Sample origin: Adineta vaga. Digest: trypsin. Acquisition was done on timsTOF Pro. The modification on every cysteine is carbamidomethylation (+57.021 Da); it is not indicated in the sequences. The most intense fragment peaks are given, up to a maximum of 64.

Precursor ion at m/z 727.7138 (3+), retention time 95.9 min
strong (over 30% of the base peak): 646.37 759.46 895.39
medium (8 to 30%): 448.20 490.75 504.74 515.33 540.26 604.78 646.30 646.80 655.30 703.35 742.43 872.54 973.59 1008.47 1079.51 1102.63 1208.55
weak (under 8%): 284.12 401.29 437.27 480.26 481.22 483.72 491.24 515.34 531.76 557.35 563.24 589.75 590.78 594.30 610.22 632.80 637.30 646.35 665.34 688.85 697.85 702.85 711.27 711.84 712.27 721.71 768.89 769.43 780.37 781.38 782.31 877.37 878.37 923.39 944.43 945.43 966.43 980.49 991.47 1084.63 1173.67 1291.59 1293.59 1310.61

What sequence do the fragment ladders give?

Precursor: m/z 727.7138; charge: 3+; neutral mass: 2180.120 Da.

y ions: C-terminus first, starting mass water plus a proton (19.018):
y ion 401.29: +382.27 = unidentified residues
y ion 515.33: +114.04 = N
y ion 646.37: +131.04 = M
y ion 759.46: +113.09 = L/I
y ion 872.54: +113.08 = L/I
y ion 973.59: +101.05 = T
y ion 1102.63: +129.04 = E
y ion 1173.67: +71.04 = A
What is left from the last y ion to MH+: 1007.46 = unidentified residues

b series, read from the N-terminus, beginning at a proton (1.007):
b ion 480.26: +479.25 = unidentified residues
b ion 594.30: +114.04 = N
b ion 665.34: +71.04 = A
b ion 780.37: +115.03 = D
b ion 895.39: +115.02 = D
b ion 1008.47: +113.08 = L/I
b ion 1079.51: +71.04 = A
b ion 1208.55: +129.04 = E

Putting the steps together: {479.25}NADDLAETLLMN{382.27}. This is not a full sequence. Mass does not tell L from I, so L stands for either.

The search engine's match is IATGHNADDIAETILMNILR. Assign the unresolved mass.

IATGH accounts for the 479.25 gap (calc. 479.249).
ILR accounts for the 382.27 gap (calc. 382.269).
Total: 2180.126 Da calculated, 2180.120 Da from the precursor.

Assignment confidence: 0.99
Fragment assignments: 401.29 y3; 515.33 y4; 646.37 y5; 759.46 y6; 872.54 y7; 973.59 y8; 1102.63 y9; 1173.67 y10; 480.26 b5; 594.30 b6; 665.34 b7; 780.37 b8; 895.39 b9; 448.20 b9++; 1008.47 b10; 504.74 b10++; 1079.51 b11; 540.26 b11++; 1208.55 b12; 604.78 b12++; 655.30 b13++; 711.84 b14++; 742.43 y6-NH3; 1084.63 y9-H2O; 877.37 b9-H2O; 878.37 b9-NH3; 1291.59 b13-H2O; 646.30 b13-H2O++; 702.85 b14-H2O++; 721.71 parent-H2O+++; 646.80 b13-H2O++ iso1; 703.35 b14-H2O++ iso1